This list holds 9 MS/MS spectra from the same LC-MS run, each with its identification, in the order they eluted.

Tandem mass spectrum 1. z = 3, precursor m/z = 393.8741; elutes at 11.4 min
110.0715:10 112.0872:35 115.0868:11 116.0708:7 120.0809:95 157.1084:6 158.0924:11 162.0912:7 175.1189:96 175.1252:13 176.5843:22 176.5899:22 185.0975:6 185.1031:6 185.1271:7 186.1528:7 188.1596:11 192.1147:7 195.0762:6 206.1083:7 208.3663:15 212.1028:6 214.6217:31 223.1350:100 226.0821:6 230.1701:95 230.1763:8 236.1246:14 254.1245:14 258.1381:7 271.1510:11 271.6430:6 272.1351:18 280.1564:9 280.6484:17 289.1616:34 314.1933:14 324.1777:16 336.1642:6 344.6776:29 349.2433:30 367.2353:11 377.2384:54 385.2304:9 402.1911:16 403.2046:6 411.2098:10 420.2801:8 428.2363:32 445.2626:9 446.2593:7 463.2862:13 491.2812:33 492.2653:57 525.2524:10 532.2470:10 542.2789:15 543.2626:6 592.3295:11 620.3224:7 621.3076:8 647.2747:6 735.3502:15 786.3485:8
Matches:
1) [+229.1629]-FNEN[+0.9840]NRR | strong
2) [+229.1629]-FN[+0.9840]ENNRR | very weak
Positional isomers that this scan does not fully resolve.
Modified residues: a TMT 6/10/11-plex tag on the N-terminus and deamidation on N4 | Residues whose order the peaks leave open: N5-R6
Ions assigned, taking the likeliest candidate: y3++ (223.14) | y1+ (175.12) | intact tag (230.17) | immonium F (120.08) | b1+ (377.24) | immonium R-NH3 (112.09) | b2+ (491.28) | y3-NH3+ (428.24) | y3-NH3++ (214.62) | a1+ (349.24) | y4-NH3++ (272.14) | y4++ (280.65) | y6++ (402.19) | b4+ (735.35) | y4-H2O+ (542.28) | y2-NH3+ (314.19) | a2+ (463.29) | a3+ (592.33) | y1-NH3+ (158.09) | int(NR) (271.15) | y3+ (445.26) | y6-NH3+ (786.35) | b3+ (620.32) | y5-H2O++ (336.16) | y1-H2O+ (157.11) | y4-NH3+ (543.26)

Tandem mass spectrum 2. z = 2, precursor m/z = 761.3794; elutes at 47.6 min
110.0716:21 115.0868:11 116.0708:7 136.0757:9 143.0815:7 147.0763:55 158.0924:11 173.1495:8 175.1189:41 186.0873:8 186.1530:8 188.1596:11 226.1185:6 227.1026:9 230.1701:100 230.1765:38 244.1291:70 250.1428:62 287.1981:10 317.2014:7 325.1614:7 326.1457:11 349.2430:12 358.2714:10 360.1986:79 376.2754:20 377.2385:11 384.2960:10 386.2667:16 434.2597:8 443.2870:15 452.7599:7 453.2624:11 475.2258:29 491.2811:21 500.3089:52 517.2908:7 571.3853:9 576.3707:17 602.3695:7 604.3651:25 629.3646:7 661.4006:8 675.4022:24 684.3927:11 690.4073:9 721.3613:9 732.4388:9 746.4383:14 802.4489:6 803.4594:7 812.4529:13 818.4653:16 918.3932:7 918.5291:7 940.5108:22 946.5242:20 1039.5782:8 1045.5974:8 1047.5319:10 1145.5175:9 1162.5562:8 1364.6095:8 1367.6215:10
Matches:
1) [+229.1629]-FGGLAAGEDN[+0.9840]GQR | very strong
Modified residues: a TMT 6/10/11-plex tag on the N-terminus and deamidation on N10 | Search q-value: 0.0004 | Residues whose order the peaks leave open: E8-D9, G11-Q12
Ions assigned: intact tag (230.17) | y3+ (360.20) | y1+ (175.12) | y4+ (475.23) | b4+ (604.37) | b5+ (675.40) | b3+ (491.28) | a4+ (576.37) | b6+ (746.44) | a1+ (349.24) | y1-NH3+ (158.09) | b1+ (377.24) | b9+ (1047.53) | y12+ (1145.52) | b10+ (1162.56) | b2+ (434.26) | b7+ (803.46) | y9+ (918.39)

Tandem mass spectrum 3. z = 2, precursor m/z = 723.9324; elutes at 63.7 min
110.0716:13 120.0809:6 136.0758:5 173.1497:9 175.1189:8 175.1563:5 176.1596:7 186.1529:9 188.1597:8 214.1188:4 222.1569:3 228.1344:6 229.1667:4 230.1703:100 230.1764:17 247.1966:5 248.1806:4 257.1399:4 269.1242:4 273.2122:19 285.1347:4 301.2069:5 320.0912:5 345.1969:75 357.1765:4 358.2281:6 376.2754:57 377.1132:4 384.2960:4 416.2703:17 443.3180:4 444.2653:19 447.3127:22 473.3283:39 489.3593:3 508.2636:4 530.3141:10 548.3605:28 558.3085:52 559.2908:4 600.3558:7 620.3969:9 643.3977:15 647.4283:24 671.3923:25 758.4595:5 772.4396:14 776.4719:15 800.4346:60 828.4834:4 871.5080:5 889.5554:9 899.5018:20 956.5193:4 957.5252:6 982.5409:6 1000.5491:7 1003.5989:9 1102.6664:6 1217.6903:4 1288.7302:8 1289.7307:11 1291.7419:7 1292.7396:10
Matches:
1) [+229.1629]-DVNLEVTAK[+229.1629] | very strong
Modified residues: a TMT 6/10/11-plex tag on the N-terminus and a TMT 6/10/11-plex tag on K9 | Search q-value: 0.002 | Residues whose order the peaks leave open: none
Ions assigned: intact tag (230.17) | b1+ (345.20) | b5+ (800.43) | y1+ (376.28) | b3+ (558.31) | y3+ (548.36) | b4+ (671.39) | y4+ (647.43) | y2+ (447.31) | b6+ (899.50) | b2+ (444.27) | a2+ (416.27) | a4+ (643.40) | y5+ (776.47) | a5+ (772.44) | a3+ (530.31) | y6+ (889.56) | y7+ (1003.60) | b7+ (1000.55) | y8+ (1102.67) | b7-H2O+ (982.54) | int(NL) (228.13) | a6+ (871.51) | y5-H2O+ (758.46) | int(NLE) (357.18) | int(VN) (214.12)

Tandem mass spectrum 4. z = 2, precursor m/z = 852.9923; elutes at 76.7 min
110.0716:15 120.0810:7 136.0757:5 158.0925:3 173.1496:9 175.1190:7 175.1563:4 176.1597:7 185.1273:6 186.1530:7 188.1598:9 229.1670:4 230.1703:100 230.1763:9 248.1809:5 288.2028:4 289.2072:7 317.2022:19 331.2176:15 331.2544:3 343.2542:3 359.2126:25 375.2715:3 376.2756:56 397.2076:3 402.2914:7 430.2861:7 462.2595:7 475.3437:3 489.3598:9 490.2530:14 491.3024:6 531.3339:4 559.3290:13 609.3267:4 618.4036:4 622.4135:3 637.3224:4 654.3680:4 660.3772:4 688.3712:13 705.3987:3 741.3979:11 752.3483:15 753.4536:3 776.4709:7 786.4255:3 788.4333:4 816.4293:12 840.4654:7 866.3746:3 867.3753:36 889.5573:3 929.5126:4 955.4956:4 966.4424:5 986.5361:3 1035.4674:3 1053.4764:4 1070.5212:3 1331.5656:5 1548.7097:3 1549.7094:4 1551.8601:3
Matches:
1) [+229.1629]-SIEEQLGTEIK[+229.1629] | very strong
Modified residues: a TMT 6/10/11-plex tag on the N-terminus and a TMT 6/10/11-plex tag on K11 | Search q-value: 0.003 | Residues whose order the peaks leave open: none
Ions assigned: intact tag (230.17) | y1+ (376.28) | b1+ (317.20) | b3+ (559.33) | b4+ (688.37) | b5+ (816.43) | y2+ (489.36) | y5+ (776.47) | a1+ (289.21) | b2+ (430.29) | a2+ (402.29) | a3+ (531.33) | b6+ (929.51) | a5+ (788.43) | y3+ (618.40) | a4+ (660.38) | y6+ (889.56) | b7+ (986.54)

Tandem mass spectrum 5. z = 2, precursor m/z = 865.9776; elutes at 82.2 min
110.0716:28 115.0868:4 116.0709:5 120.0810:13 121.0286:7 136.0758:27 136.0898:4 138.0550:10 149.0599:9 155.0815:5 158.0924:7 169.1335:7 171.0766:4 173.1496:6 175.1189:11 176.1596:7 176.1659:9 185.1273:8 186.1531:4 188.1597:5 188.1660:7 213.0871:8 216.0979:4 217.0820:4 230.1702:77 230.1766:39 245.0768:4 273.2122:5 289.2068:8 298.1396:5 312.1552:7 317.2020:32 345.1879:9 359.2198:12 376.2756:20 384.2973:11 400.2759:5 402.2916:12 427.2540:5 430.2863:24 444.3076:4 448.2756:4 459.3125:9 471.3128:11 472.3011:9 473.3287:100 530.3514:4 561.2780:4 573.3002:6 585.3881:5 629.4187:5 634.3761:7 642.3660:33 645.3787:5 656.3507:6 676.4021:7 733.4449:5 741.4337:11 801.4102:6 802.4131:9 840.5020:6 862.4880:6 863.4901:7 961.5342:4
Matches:
1) [+229.1629]-SLPDVVMN[+0.9840]GDPK[+229.1629] | strong
Modified residues: a TMT 6/10/11-plex tag on the N-terminus, deamidation on N8 and a TMT 6/10/11-plex tag on K12 | Residues whose order the peaks leave open: P3-D4, M7-N8, G9-D10
Ions assigned: y2+ (473.33) | intact tag (230.17) | b4+ (642.37) | b1+ (317.20) | b2+ (430.29) | y1+ (376.28) | a2+ (402.29) | b5+ (741.43) | a1+ (289.21) | int(PDV) (312.16) | b6+ (840.50) | y4+ (645.38)

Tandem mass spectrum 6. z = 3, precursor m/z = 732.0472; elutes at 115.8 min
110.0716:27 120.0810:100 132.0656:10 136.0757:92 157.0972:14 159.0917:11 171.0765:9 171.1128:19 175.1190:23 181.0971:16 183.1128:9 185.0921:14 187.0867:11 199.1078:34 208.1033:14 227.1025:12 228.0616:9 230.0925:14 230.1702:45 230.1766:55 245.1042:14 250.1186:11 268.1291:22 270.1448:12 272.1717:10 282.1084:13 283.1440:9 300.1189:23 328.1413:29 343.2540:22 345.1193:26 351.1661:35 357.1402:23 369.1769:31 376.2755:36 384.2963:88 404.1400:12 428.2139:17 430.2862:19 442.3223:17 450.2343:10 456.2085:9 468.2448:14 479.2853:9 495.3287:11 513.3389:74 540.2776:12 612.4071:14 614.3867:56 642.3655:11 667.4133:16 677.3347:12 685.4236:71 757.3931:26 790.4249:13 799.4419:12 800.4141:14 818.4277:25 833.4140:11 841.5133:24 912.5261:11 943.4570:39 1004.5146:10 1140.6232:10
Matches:
1) [+229.1629]-LSPDDADFVDVLHTYTR via the M+1 peak | strong
Modified residues: a TMT 6/10/11-plex tag on the N-terminus | Residues whose order the peaks leave open: P3-D4, A6-D7, F8-V9, D10-V11, T14-T16
Ions assigned: immonium F (120.08) | immonium Y (136.08) | intact tag (230.17) | b7+ (943.46) | immonium H (110.07) | b5+ (757.39) | y1+ (175.12) | int(SPD) (300.12) | b1+ (343.25) | b2+ (430.29) | y6+ (790.42) | int(SPD-H2O) (282.11) | y4+ (540.28) | y5+ (677.33) | b4+ (642.37) | y8+ (1004.51)

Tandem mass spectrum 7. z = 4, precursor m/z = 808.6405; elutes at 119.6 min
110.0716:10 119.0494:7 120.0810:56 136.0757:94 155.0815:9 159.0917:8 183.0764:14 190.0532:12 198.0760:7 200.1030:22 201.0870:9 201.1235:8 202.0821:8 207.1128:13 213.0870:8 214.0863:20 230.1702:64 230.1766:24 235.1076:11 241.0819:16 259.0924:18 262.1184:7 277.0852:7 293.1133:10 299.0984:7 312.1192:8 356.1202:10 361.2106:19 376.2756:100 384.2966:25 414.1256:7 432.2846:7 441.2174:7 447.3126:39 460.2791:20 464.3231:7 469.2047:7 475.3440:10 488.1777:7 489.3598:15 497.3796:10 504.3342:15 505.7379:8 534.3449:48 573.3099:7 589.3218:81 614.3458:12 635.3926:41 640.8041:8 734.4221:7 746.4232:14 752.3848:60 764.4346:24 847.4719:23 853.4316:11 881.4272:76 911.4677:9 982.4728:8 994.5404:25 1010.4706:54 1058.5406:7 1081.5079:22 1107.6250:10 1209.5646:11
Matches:
1) [+229.1629]-MVEYEEAQAYADDNSLLFM[+15.9949]ETSAK[+229.1629] via the M+2 peak | very strong
Modified residues: a TMT 6/10/11-plex tag on the N-terminus, oxidation on M19 and a TMT 6/10/11-plex tag on K24 | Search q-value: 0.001 | Residues whose order the peaks leave open: A9-L17
Ions assigned: y1+ (376.28) | immonium Y (136.08) | b3+ (589.32) | b5+ (881.43) | intact tag (230.17) | b4+ (752.38) | immonium F (120.08) | b6+ (1010.47) | y3+ (534.34) | y4+ (635.39) | y2+ (447.31) | y7-CH4SO+ (994.54) | y5+ (764.43) | y6-CH4SO+ (847.47) | int(AQ) (200.10) | b7+ (1081.51) | b2+ (460.28) | b1+ (361.21) | int(EE) (259.09) | int(EE-H2O) (241.08) | y5-H2O+ (746.42) | int(EA-H2O) (183.08) | int(AY-CO) (207.11) | int(AY) (235.11) | a5+ (853.43) | b8+ (1209.56) | y8-CH4SO+ (1107.63) | int(EY) (293.11) | int(EA) (201.09) | y6+ (911.47) | int(SL) (201.12) | int(NS) (202.08) | a6+ (982.47) | y7+ (1058.54) | a2+ (432.28) | int(M[+15.9949]E) (277.09)

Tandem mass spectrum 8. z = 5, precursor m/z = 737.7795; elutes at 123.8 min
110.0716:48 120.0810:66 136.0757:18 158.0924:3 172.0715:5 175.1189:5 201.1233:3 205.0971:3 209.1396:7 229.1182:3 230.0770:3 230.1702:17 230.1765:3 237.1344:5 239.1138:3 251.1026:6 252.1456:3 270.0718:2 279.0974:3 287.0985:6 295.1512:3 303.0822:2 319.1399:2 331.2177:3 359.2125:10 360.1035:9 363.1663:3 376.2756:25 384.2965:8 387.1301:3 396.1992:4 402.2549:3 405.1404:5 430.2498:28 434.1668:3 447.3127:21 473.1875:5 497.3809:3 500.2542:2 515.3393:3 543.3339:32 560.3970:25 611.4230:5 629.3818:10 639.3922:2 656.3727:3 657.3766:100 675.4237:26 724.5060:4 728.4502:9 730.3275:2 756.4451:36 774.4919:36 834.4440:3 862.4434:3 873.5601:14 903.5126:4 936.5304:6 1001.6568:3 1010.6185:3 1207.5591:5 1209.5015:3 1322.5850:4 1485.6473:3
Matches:
1) [+229.1629]-EALNVFGNDYDTEDGTGVRDYIHVVDLAK[+229.1629] via the M+1 peak | very strong
Modified residues: a TMT 6/10/11-plex tag on the N-terminus and a TMT 6/10/11-plex tag on K29 | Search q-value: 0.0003 | Residues whose order the peaks leave open: G7-D14, G15-I22
Ions assigned: b4+ (657.38) | immonium F (120.08) | immonium H (110.07) | y5+ (774.49) | b5+ (756.45) | b3+ (543.33) | b2+ (430.25) | y4+ (675.42) | y3+ (560.40) | y1+ (376.28) | y2+ (447.31) | immonium Y (136.08) | intact tag (230.17) | y6+ (873.56) | a4+ (629.38) | b1+ (359.21) | a5+ (728.45) | int(HV-CO) (209.14) | int(GND) (287.10) | y15++ (936.53) | int(DY-CO) (251.10) | int(HV) (237.13) | int(GN) (172.07) | b6+ (903.51) | int(FGND) (434.17) | y7+ (1010.62) | int(DL) (229.12) | a3+ (515.34) | a2+ (402.25) | int(DY) (279.10) | int(ND) (230.08) | int(FG) (205.10) | int(DL-CO) (201.12) | a1+ (331.22) | int(FGN) (319.14)

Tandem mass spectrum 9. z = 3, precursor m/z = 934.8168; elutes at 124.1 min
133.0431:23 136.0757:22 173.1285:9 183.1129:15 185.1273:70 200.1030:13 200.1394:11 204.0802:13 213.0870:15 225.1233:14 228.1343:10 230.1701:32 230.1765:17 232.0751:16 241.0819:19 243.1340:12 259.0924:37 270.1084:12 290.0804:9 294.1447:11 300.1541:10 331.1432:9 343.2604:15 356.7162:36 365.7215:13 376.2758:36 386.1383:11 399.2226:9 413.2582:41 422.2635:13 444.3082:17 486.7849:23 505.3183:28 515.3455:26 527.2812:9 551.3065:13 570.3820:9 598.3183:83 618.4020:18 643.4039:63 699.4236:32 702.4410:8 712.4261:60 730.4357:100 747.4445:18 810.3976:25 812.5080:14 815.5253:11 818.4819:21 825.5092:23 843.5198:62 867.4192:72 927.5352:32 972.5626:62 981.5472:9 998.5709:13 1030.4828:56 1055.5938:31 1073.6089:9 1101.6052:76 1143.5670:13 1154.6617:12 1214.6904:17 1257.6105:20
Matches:
1) [+229.1629]-ILNEIDAGVC[+57.0215]EEM[+15.9949]TYAEIEK[+229.1629] via the M+1 peak | strong
Modified residues: a TMT 6/10/11-plex tag on the N-terminus, carbamidomethylation on C10, oxidation on M13 and a TMT 6/10/11-plex tag on K20 | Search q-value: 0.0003 | Residues whose order the peaks leave open: I1-N3, C10-T14
Ions assigned: y1+ (376.28) | b4+ (699.42) | intact tag (230.17) | b6+ (927.54) | b8+ (1055.59) | y2+ (505.32) | immonium C(cam) (133.04) | immonium Y (136.08) | y5+ (818.48) | y3+ (618.40) | y4+ (747.44) | b5+ (812.51) | b7+ (998.57) | b9+ (1154.66) | y6+ (981.55) | b3+ (570.38)

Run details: The sample material stems from Homo sapiens. Sample conditions: run type: fraction series; material: cells; fraction: 3. For digestion, trypsin was used. The mass spectrometer used was Q Exactive HF, with HCD as the fragmentation method.